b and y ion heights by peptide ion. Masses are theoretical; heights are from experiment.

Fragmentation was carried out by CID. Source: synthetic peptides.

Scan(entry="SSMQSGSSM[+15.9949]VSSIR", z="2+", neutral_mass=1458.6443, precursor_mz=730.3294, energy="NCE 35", mzs=[288.203,306.112,375.235,398.205,434.170,462.267,470.232,521.202,561.336,577.777,578.224,643.297,665.256,708.371,752.288,795.403,882.435,899.323,939.456,998.392,1026.488,1085.424,1154.547,1172.456,1285.540,1285.588,1372.620], intensities=[191,11,410,23,126,730,47,169,325,414,414,655,147,552,47,408,327,118,784,385,1000,225,198,61,174,174,4], assignment=["y2","b3","y3","y7^2+","b4","y4","y9^2+","b5","y5","y11^2+","b6","y12^2+","b7","y6","b8","y7","y8","b9","y9","b10","y10","b11","y11","b12","b13","y12","y13"])

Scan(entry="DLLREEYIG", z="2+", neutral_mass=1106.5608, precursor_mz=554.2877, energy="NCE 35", mzs=[189.123,229.118,314.177,342.202,352.187,378.698,440.232,460.230,481.229,496.774,498.303,516.772,610.272,627.346,756.389,766.373,879.457,919.452,1032.536], intensities=[41,14,1,6,32,1,4,261,5,3,29,1000,6,10,86,24,30,488,1], assignment=["y2","b2","b5^2+","b3","y3","b6^2+","y7^2+","b7^2+","y4","y8^2+","b4","b8^2+","y5","b5","b6","y6","y7","b7","b8"])

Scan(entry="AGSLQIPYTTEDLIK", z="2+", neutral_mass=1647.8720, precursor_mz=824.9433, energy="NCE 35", mzs=[260.197,329.182,373.281,410.227,457.241,488.308,570.325,596.827,617.350,660.856,667.377,717.398,718.398,789.425,819.446,830.441,931.488,982.509,1032.536,1079.562,1161.579,1192.646,1276.606,1320.705,1389.690,1433.789,1502.774,1520.821], intensities=[5,14,7,2,38,8,192,8,10,11,8,18,24,7,3,3,15,15,9,1000,8,170,8,52,19,1,20,1], assignment=["y2","b4","y3","y7^2+","b5","y4","b6","y10^2+","y5","y11^2+","b7","y12^2+","y6","y14^2+","y7","b8","b9","y8","b10","y9","b11","y10","b12","y11","b13","y12","b14","y13"])

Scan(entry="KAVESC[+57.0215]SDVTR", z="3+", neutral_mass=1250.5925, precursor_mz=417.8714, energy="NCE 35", mzs=[150.108,175.119,188.121,200.139,214.629,245.635,258.145,276.167,289.151,299.208,338.160,369.166,375.235,381.676,428.250,439.190,477.203,488.724,490.262,515.282,526.737,539.248,562.256,577.294,675.313,737.325,762.345,824.357,877.372,953.399,976.440], intensities=[1,8,6,2,4,17,5,78,46,16,49,15,116,1000,25,68,14,63,109,22,4,12,4,127,31,2,10,1,12,1,1], assignment=["b3^2+","y1","y3^2+","b2","b4^2+","y4^2+","b5^2+","y2","y5^2+","b3","b6^2+","y6^2+","y3","b7^2+","b4","b8^2+","y8^2+","b9^2+","y4","b5","y9^2+","b10^2+","y10^2+","y5","b6","y6","b7","y7","b8","y8","b9"])

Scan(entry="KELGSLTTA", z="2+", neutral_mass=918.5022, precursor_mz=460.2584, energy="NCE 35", mzs=[191.103,258.145,292.150,365.211,371.229,405.234,415.735,428.250,492.266,515.282,549.288,628.366,662.372,729.414,791.415,830.462], intensities=[487,51,225,27,354,254,445,134,49,455,252,521,218,1000,7,364], assignment=["y2","b2","y3","b7^2+","b3","y4","b8^2+","b4","y5","b5","y6","b6","y7","b7","y8","b8"])

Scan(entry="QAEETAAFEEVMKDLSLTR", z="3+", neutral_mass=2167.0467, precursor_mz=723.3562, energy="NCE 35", mzs=[276.167,295.187,329.146,352.701,389.251,458.188,476.283,482.268,559.236,589.367,596.324,630.273,660.845,701.310,704.394,734.379,769.898,790.351,805.416,832.489,848.378,855.940,890.409,920.461,963.529,977.421,984.983,997.475,1062.598,1191.640,1205.532,1320.683,1336.573], intensities=[18,18,63,13,69,68,221,149,81,240,320,68,272,322,444,720,998,50,1000,164,57,582,29,465,321,48,864,590,36,24,12,35,3], assignment=["y2","y5^2+","b3","y6^2+","y3","b4","y4","y8^2+","b5","y5","y10^2+","b6","y11^2+","b7","y6","y12^2+","y13^2+","b14^2+","y14^2+","y7","b8","y15^2+","b16^2+","y16^2+","y8","b9","y17^2+","b18^2+","y9","y10","b11","y11","b12"])

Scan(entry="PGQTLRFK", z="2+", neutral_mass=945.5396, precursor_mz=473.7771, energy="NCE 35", mzs=[147.113,155.081,282.187,283.140,294.181,327.190,332.711,384.188,396.740,400.724,425.251,450.282,497.272,563.366,653.373,664.414,792.473,800.441,849.494], intensities=[41,110,4,381,191,106,13,112,272,227,679,286,52,437,321,1000,329,293,500], assignment=["y1","b2","y4^2+","b3","y2","b6^2+","y5^2+","b4","y6^2+","b7^2+","y7^2+","y3","b5","y4","b6","y5","y6","b7","y7"])

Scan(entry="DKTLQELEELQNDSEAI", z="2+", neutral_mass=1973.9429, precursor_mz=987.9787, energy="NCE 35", mzs=[332.182,345.177,419.214,458.261,534.241,586.320,600.311,648.284,664.341,715.362,721.362,776.342,822.392,828.446,886.913,889.426,922.431,930.465,957.489,1018.469,1086.531,1147.511,1199.615,1260.595,1327.674,1389.638,1441.717,1517.697,1556.744,1630.781,1643.776,1731.828,1772.818,1843.856], intensities=[16,9,25,45,41,97,27,184,18,156,10,696,98,462,509,611,865,97,654,267,792,272,1000,132,514,96,107,62,108,17,38,22,12,4], assignment=["y3","b3","y4","b4","y5","b5","b10^2+","y6","b11^2+","b6","b12^2+","y7","b14^2+","b7","b15^2+","y8","b16^2+","y16^2+","b8","y9","b9","y10","b10","y11","b11","y12","b12","y13","b13","y14","b14","y15","b15","b16"])

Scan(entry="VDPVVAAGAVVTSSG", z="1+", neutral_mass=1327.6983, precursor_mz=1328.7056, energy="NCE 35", mzs=[411.224,510.292,549.288,581.329,652.366,677.346,709.388,748.384,780.425,819.421,879.493,918.489,978.562,1017.557,1079.609,1114.610,1166.642,1229.637,1253.674], intensities=[8,9,12,21,86,7,60,69,492,45,1000,32,930,9,463,168,209,6,450], assignment=["b4","b5","y6","b6","b7","y8","b8","y9","b9","y10","b10","y11","b11","y12","b12","y13","b13","y14","b14"])

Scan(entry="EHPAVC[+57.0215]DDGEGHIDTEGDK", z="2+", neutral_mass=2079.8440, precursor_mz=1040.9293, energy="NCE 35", mzs=[319.161,435.199,448.204,534.267,549.251,664.278,694.284,694.298,709.294,774.299,777.362,809.325,859.352,907.879,914.421,924.352,967.877,971.443,981.373,1100.485,1110.416,1157.507,1167.437,1272.534,1304.496,1387.561,1417.580,1532.607,1547.591,1633.655,1646.660,1717.697,1814.750,1934.746], intensities=[16,9,11,19,103,98,8,8,2,7,42,43,16,1000,21,83,200,108,6,3,25,212,7,149,26,29,30,45,100,5,41,16,64,1], assignment=["y3","b4","y4","b5","y5","y6","y13^2+","b6","b13^2+","y14^2+","y7","b7","y16^2+","y17^2+","y8","b8","b18^2+","y9","b9","y10","b10","y11","b11","y12","b12","y13","b13","b14","y14","b15","y15","y16","y17","b18"])

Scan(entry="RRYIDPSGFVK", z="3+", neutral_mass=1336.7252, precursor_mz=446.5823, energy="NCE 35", mzs=[147.113,157.108,238.640,246.181,295.182,313.210,317.682,352.696,375.195,393.250,401.222,450.271,473.249,476.273,513.269,537.303,546.783,589.357,591.319,596.317,634.356,704.384,749.383,862.467,945.490,1025.530,1092.558], intensities=[13,2,2,6,4,1,7,1000,1,2,1,1,18,1,1,2,77,1,1,152,294,21,1,1,1,1,1], assignment=["y1","b2^2+","b3^2+","y2","b4^2+","b2","y6^2+","b5^2+","y7^2+","y3","b6^2+","y4","b8^2+","b3","y9^2+","y5","b9^2+","b4","y10^2+","b10^2+","y6","b5","y7","y8","b8","y9","b9"])

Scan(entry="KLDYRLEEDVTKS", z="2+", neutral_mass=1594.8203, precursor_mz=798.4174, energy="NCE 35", mzs=[234.145,242.186,335.193,357.213,404.190,434.261,520.277,524.277,538.783,549.288,581.791,620.314,631.325,676.378,677.828,678.330,681.849,734.370,745.896,789.462,807.373,918.504,920.457,1047.547,1076.558,1162.574,1239.622,1261.642,1354.649,1362.690,1467.733,1490.785], intensities=[22,2,33,136,2,100,3,10,2,81,72,68,131,45,56,73,347,51,1000,367,13,93,28,143,12,380,265,364,22,151,3,1], assignment=["y2","b2","y3","b3","y7^2+","y4","b4","b8^2+","y9^2+","y5","b9^2+","y10^2+","b10^2+","b5","y11^2+","y6","b11^2+","y12^2+","b12^2+","b6","y7","b7","y8","b8","y9","b9","y10","b10","y11","b11","y12","b12"])

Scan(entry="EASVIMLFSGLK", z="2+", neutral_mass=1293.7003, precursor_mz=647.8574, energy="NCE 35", mzs=[201.087,260.197,288.119,317.218,387.187,398.225,404.250,500.271,504.302,547.818,551.319,583.336,631.312,664.403,744.396,795.443,891.464,908.527,978.496,1007.596,1035.518,1094.628,1148.602,1165.665], intensities=[16,19,22,115,66,1,229,127,12,41,594,7,91,458,103,1000,69,804,56,71,12,146,148,3], assignment=["b2","y2","b3","y3","b4","y7^2+","y4","b5","y9^2+","y10^2+","y5","y11^2+","b6","y6","b7","y7","b8","y8","b9","y9","b10","y10","b11","y11"])